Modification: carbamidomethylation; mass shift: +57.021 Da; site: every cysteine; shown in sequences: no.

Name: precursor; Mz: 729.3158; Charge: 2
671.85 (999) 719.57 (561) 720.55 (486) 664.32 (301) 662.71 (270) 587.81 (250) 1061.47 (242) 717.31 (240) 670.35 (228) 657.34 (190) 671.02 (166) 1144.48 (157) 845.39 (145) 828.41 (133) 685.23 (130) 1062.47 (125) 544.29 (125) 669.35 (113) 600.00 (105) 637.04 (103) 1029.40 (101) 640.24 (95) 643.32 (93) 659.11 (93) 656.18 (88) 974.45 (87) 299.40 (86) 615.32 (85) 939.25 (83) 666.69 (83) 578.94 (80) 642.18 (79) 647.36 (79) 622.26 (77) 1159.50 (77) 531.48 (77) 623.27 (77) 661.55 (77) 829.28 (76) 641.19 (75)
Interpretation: NALSEDSVGRDS(ph)K
Est. probability: 98%
Competing matches: none
Modified residues: phosphorylation on S12
Error: -1.7 ppm
Matched intensity: 34%
Backbone bonds with an ion: 7 of 12
Species: Mus musculus
Precursor neutral mass: 1456.617 Da
Order taken from the database: N1-A2, S4-D6, G9-R10, S12-K13
Identified fragments:
m/z 587.81: y11-H3PO4²⁺
m/z 1061.47: y10-H3PO4
m/z 717.31: b7
m/z 1144.48: b11
m/z 845.39: y8-H3PO4
m/z 828.41: y7
m/z 1062.47: y10-H3PO4 13C
m/z 544.29: y5-H3PO4
m/z 637.04: y11²⁺
m/z 1029.40: b10
m/z 643.32: y6-H3PO4
m/z 974.45: y9-H3PO4
m/z 299.40: b3
m/z 642.18: y5
m/z 647.36: b12-H2O²⁺
m/z 1159.50: y10
m/z 531.48: y10-H3PO4²⁺
m/z 829.28: y7 13C

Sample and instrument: In terms of species, the sample is from Mus musculus. The sample: strain: JAWS II; extract: TiO2 phosphopeptide enrichment. MS used: LTQ Orbitrap Elite. MS2 resolution: low (0.5 m/z tolerance).